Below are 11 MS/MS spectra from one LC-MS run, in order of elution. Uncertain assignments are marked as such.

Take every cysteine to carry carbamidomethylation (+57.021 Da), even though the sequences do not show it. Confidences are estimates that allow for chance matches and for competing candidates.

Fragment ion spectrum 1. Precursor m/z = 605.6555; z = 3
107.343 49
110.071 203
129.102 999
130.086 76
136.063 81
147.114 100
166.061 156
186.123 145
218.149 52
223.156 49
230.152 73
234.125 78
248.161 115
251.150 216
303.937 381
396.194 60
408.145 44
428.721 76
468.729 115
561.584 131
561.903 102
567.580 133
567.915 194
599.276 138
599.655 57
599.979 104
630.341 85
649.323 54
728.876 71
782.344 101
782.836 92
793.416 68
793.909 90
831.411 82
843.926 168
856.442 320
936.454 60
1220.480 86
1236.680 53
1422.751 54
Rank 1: KTEAATTAGKPEPN(deam)AVTK
Reliability: very likely
Modified residues: deamidation on N14
Backbone bonds with an ion: 8 of 17
Protein: Microtubule-associated protein 4 (Map4, P27546)
Measured neutral mass: 1813.945 Da
Peak annotations:
147.114 → y1
248.161 → y2
630.341 → y6
856.442 → y8
428.721 → y8++
728.876 → y15++
793.416 → y16++
843.926 → y17++
230.152 → b2
831.411 → b9
129.102 → y1-H2O
130.086 → y1-NH3
649.323 → y13-NH3++
599.655 → precursor-H2O+++
599.979 → precursor-NH3+++

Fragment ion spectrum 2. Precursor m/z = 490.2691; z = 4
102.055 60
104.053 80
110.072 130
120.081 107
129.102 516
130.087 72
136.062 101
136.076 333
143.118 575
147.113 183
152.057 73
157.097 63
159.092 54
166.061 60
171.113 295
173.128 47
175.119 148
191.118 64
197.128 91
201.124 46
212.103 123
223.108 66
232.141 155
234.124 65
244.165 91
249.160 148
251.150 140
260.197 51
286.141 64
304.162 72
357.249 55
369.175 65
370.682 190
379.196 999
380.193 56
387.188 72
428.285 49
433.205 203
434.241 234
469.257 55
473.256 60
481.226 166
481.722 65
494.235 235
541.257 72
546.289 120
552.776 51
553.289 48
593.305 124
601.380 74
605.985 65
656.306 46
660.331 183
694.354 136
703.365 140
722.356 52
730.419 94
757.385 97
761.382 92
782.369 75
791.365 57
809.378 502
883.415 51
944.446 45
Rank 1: GIT(-h2o)GIEDKEAWHGKPLPK
Reliability: long shot
Runners-up: GITGIED(-h2o)KEAWHGKPLPK - long shot; GITGIE(-h2o)DKEAWHGKPLPK - long shot; GITGIEDKE(-h2o)AWHGKPLPK - long shot
The fragments leave the site open.
Measured neutral mass: 1957.047 Da
Peak annotations for the leading candidate:
147.113 → y1
244.165 → y2
357.249 → y3
469.257 → y12+++
171.113 → b2
129.102 → y1-H2O
130.087 → y1-NH3
143.118 → a2
102.055 → imm(E)
110.072 → imm(H)
159.092 → imm(W)

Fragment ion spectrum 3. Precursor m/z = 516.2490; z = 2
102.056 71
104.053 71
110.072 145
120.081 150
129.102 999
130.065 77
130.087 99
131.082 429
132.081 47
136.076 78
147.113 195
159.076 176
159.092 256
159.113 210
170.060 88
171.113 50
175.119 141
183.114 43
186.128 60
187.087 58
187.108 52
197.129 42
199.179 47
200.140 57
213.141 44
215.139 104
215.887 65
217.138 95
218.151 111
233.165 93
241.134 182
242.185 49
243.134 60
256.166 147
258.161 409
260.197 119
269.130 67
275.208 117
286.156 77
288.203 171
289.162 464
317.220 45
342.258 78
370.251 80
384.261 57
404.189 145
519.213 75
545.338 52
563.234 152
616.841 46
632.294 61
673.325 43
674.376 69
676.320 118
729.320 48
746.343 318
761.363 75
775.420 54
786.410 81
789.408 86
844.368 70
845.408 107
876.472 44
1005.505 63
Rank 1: WVNLDN(deam)NR
Reliability: very likely
Modified residues: deamidation on N6
Backbone bonds with an ion: 7 of 7
Protein: Prolargin (Prelp, Q9JK53)
Measured neutral mass: 1030.483 Da
Peak annotations:
175.119 → y1
289.162 → y2
404.189 → y3
519.213 → y4
632.294 → y5
746.343 → y6
845.408 → y7
286.156 → b2
729.320 → y6-NH3
258.161 → a2
159.092 → imm(W)

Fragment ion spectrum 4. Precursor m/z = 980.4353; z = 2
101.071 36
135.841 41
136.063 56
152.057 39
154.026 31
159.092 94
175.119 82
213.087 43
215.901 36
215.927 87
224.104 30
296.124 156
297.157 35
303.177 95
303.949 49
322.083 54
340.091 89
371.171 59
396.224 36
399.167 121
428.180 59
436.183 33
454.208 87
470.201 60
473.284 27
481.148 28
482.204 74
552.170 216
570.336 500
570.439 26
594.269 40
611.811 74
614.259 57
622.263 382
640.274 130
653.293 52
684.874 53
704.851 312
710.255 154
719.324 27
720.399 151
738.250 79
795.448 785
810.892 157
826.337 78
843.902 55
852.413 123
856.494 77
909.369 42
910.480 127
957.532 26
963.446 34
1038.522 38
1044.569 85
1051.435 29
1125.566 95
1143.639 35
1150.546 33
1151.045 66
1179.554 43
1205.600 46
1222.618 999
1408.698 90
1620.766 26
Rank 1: AST(ph)PDWPSQDPQPGLQR
Reliability: very likely
Runners-up: AS(ph)TPDWPSQDPQPGLQR - long shot
The fragments leave the site open.
Modified residues: phosphorylation on T3
Backbone bonds with an ion: 10 of 16
Protein: Mitotic interactor and substrate of PLK1 (Misp, Q9D279)
Measured neutral mass: 1958.856 Da
Peak annotations for the leading candidate:
175.119 → y1
303.177 → y2
473.284 → y4
570.336 → y5
795.448 → y7
910.480 → y8
1125.566 → y10
1222.618 → y11
611.811 → y11++
1408.698 → y12
704.851 → y12++
1620.766 → y14
810.892 → y14++
340.091 → b3
552.170 → b5
738.250 → b6
1205.600 → y11-NH3
852.413 → y15-H3PO4++
322.083 → b3-H2O
640.274 → b6-H3PO4
710.255 → a6
213.087 → int PD
371.171 → int WPS
396.224 → int QPGL
399.167 → int PDW
428.180 → int PSQD
653.293 → int PSQDPQ
101.071 → imm(Q)
159.092 → imm(W)

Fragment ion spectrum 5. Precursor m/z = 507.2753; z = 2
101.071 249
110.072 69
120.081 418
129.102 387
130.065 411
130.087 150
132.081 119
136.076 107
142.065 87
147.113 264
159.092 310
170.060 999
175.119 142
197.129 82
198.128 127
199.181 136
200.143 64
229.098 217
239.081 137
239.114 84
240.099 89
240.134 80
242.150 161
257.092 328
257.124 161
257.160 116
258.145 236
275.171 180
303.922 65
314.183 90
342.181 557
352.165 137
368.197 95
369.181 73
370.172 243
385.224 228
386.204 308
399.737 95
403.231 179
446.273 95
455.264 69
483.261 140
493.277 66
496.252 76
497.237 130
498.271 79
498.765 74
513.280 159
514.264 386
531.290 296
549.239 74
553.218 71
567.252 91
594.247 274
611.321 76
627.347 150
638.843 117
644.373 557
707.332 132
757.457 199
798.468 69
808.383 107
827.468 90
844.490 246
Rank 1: none found
Measured neutral mass: 1012.536 Da

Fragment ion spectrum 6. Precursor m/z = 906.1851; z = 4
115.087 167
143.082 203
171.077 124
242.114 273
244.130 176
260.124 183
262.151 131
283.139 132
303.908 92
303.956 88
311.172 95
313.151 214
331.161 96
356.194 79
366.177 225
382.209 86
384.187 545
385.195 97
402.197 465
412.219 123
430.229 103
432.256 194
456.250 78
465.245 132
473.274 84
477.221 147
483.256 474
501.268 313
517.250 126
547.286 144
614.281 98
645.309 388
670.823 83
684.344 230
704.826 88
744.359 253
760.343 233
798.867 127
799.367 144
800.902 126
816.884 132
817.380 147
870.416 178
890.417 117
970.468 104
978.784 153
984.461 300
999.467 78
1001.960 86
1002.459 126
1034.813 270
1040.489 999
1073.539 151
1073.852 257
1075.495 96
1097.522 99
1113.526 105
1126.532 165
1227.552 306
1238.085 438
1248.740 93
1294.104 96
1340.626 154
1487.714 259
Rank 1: not identified
Measured neutral mass: 3620.711 Da

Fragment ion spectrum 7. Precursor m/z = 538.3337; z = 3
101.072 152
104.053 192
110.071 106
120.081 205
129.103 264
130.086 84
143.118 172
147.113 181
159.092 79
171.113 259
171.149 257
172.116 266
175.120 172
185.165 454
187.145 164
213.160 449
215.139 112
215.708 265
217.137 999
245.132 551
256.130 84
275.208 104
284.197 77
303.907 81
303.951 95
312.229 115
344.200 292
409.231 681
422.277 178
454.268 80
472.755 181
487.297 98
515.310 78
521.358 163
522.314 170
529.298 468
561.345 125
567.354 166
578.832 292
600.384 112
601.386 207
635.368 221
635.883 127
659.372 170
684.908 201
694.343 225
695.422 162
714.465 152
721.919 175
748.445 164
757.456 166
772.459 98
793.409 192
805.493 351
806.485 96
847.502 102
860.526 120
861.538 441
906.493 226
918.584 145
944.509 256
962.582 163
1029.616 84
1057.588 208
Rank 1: VVS(-h2o)SVLQLGNIVFKK
Reliability: toss-up
Runners-up: VVSS(-h2o)VLQLGNIVFKK - toss-up
The fragments leave the site open.
Protein: Myosin-11 (Myh11, O08638)
Measured neutral mass: 1611.979 Da
Peak annotations for the leading candidate:
147.113 → y1
275.208 → y2
422.277 → y3
805.493 → y7
918.584 → y8
757.456 → y14++
454.268 → b5
567.354 → b6
695.422 → b7
129.103 → y1-H2O
130.086 → y1-NH3
1029.616 → y9-NH3
515.310 → y9-NH3++
748.445 → y14-H2O++
847.502 → b9-H2O
171.149 → a2
101.072 → imm(Q)
120.081 → imm(F)

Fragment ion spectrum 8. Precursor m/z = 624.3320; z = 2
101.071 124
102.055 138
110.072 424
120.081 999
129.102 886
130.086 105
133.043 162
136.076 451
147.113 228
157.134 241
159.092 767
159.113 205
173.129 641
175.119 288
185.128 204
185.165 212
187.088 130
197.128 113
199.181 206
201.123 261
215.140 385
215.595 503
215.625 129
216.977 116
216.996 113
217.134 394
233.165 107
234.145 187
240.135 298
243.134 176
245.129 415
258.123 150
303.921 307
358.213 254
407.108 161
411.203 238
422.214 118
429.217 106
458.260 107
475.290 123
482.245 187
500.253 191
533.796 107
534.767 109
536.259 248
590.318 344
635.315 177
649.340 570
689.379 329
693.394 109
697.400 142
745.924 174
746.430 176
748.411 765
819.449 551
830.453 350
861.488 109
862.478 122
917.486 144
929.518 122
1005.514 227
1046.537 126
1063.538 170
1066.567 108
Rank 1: ELWAVLNGW(kyn)R
Reliability: very likely
Modified residues: oxidation to kynurenine on W9
Backbone bonds with an ion: 7 of 9
Protein: Sorcin (Sri, Q6P069)
Measured neutral mass: 1246.649 Da
Peak annotations:
175.119 → y1
422.214 → y3
536.259 → y4
649.340 → y5
748.411 → y6
819.449 → y7
1005.514 → y8
243.134 → b2
429.217 → b3
500.253 → b4
411.203 → b3-H2O
482.245 → b4-H2O
102.055 → a1
215.140 → a2
159.092 → imm(W)

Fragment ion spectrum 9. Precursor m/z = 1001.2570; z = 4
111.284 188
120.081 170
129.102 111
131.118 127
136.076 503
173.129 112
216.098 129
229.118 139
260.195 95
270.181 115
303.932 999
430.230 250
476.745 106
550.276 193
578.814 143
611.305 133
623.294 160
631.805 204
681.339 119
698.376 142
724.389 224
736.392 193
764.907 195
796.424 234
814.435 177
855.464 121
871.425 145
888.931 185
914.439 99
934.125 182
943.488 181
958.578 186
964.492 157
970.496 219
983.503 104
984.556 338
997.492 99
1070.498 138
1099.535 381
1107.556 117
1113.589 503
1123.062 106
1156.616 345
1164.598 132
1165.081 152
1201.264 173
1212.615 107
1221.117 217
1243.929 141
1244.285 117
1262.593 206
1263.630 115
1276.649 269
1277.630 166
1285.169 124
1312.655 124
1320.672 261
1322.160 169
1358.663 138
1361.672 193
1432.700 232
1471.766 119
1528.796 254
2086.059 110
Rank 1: AREALDNTVEYVAQNTPAMWLVGPFAPGITEKTPEGK picked at isotope +1
Reliability: likely
Runners-up: AREALDNTVEYVAQN(deam)TPAMWLVGPFAPGITEKTPEGK - long shot; AREALDNTVEYVAQ(deam)NTPAMWLVGPFAPGITEKTPEGK - long shot
The extra dalton could be deamidation or an isotope peak.
Protein: Perilipin-3 (Plin3, Q9DBG5)
Measured neutral mass: 4000.999 Da (M+1 peak)
Peak annotations for the leading candidate:
430.230 → y4
1156.616 → y11
578.814 → y11++
1471.766 → y14
736.392 → y14++
1528.796 → y15
764.907 → y15++
814.435 → y16++
1113.589 → y21++
1221.117 → y23++
1285.169 → y24++
1320.672 → y25++
871.425 → b8
970.496 → b9
1099.535 → b10
550.276 → b10++
1262.593 → b11
631.805 → b11++
1361.672 → b12
681.339 → b12++
1432.700 → b13
129.102 → y1-H2O
1212.615 → y23-NH3++
1276.649 → y24-NH3++
476.745 → b9-H2O++
623.294 → b11-NH3++
216.098 → int NT
229.118 → int LD
270.181 → int LVG
120.081 → imm(F)
136.076 → imm(Y)

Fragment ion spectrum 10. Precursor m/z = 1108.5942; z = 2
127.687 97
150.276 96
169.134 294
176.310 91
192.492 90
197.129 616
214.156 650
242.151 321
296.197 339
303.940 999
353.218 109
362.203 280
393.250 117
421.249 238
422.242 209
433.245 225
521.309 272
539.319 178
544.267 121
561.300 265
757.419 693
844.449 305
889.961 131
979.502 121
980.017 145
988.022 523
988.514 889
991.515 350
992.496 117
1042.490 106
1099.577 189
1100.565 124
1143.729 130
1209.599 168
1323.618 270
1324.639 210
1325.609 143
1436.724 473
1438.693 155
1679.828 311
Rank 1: QIPVVGSVLNW(diox)FSPVQASQK
Reliability: very likely
Modified residues: dioxidation on W11
Backbone bonds with an ion: 12 of 19
Protein: Pyridoxal-dependent decarboxylase domain-containing protein 1 (Pdxdc1, Q99K01)
Measured neutral mass: 2215.174 Da
Peak annotations:
362.203 → y3
433.245 → y4
561.300 → y5
757.419 → y7
844.449 → y8
991.515 → y9
1209.599 → y10
1323.618 → y11
1436.724 → y12
1679.828 → y15
889.961 → y16++
988.022 → y18++
242.151 → b2
544.267 → y5-NH3
979.502 → y18-NH3++
421.249 → b4-NH3
214.156 → a2
1099.577 → precursor-H2O++
169.134 → int PV-CO
197.129 → int PV
296.197 → int PVV
353.218 → int PVVG
539.319 → int PVVGSV

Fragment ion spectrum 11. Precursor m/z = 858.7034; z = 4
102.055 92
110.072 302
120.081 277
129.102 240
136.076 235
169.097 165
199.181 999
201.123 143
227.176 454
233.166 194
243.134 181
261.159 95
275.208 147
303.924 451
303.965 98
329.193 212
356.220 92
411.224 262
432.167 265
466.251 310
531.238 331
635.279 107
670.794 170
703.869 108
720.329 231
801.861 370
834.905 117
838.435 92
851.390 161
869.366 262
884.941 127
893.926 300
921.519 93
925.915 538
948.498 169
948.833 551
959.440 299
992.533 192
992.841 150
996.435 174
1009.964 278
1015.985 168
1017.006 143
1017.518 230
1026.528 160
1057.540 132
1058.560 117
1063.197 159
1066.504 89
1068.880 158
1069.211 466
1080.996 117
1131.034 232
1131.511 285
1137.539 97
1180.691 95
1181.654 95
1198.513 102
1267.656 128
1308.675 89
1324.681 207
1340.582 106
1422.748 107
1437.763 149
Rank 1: IIETMPMTEKVEELLHVIGPFYEIVEDKK picked at isotope +1
Reliability: very likely
Modified residues: none
Backbone bonds with an ion: 7 of 28
Protein: Acyl-CoA-binding domain-containing protein 5 (Acbd5, Q5XG73)
Measured neutral mass: 3430.784 Da (M+1 peak)
Peak annotations:
275.208 → y2
1267.656 → y10
1324.681 → y11
1437.763 → y12
948.498 → y24+++
1068.880 → y27+++
227.176 → b2
356.220 → b3
129.102 → y1-H2O
199.181 → a2
102.055 → imm(E)
110.072 → imm(H)
120.081 → imm(F)
136.076 → imm(Y)
948.833 → y24+++ iso1
1069.211 → y27+++ iso1

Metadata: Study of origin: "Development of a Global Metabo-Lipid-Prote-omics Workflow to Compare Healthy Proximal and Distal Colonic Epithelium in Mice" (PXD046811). Sample source (organism): Mus musculus. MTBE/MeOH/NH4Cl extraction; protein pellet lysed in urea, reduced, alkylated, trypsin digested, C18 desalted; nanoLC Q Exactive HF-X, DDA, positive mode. Proteins were digested with trypsin. Fragmentation was carried out by HCD, with Q Exactive HF-X as the instrument.